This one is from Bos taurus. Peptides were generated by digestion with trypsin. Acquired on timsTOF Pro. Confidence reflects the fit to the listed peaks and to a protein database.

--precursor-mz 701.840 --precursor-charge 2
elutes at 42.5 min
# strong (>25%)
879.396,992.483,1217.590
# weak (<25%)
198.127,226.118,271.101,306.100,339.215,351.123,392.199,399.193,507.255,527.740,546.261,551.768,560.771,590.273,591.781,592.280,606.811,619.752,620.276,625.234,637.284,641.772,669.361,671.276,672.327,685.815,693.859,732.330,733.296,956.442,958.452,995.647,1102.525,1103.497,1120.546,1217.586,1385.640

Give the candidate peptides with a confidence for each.
ANPQLFADFHDK, 99%

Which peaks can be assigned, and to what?
PQ internal (226.118), y3 (399.193), b5-NH3 (507.255), y4 (546.261), y9-H2O++ (551.768), y9++ (560.771), b11-NH3++ (620.276), y6 (732.330), y7 (879.396), y8 (992.483), y9-H2O (1102.525), y9-NH3 (1103.497), y9 (1120.546), y10 (1217.590)

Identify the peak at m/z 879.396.
The peak at m/z 879.396 is the ion y7, which here means the last 7 residues (FADFHDK), charge 1+.

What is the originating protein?
Sal-like protein 4 (SALL4, A0AAA9S6K0), residues 474 to 485.